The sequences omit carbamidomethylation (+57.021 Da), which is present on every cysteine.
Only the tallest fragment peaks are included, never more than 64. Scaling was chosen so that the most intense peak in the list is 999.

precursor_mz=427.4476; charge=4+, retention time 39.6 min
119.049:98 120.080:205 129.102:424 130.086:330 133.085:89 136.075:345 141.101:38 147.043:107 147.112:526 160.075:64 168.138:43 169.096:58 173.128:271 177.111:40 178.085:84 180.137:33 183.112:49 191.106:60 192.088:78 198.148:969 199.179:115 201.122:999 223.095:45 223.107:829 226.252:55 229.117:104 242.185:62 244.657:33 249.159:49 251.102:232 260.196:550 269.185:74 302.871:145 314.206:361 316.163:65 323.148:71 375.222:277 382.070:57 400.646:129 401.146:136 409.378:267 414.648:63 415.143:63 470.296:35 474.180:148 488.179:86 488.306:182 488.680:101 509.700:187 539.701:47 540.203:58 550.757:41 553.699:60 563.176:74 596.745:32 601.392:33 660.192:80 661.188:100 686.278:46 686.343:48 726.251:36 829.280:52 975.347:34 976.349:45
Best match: SYLENPAFMLLDLK with an iron(III) ion in place of three protons (+52.911 Da); the site is not settled, 0.90
From protein: Lipoamide acyltransferase component of branched-chain alpha-keto acid dehydrogenase complex, mitochondrial (Dbt, P53395); Location: 469-482
Interpreted peaks:
ion	m/z
a2	223.107
y2	260.196
y1	147.112
y1-H2O	129.102
immonium Y	136.075
y1-NH3	130.086
y3	375.222
b2	251.102
immonium F	120.080
y4	488.306
internal PAF	316.163
y2-H2O	242.185
y4-H2O	470.296
b8	975.347
y4++	244.657
y5	601.392

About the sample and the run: Species of origin: Mus musculus. Heart lysates in RIPA buffer immunoprecipitated with anti-DBT, anti-MCCA or IgG on protein G beads; tryptic peptides analysed label-free by nanoLC C18 on Q Exactive HF, positive ESI, data-dependent acquisition. Protein digestion was performed with trypsin. Fragmentation was done with HCD.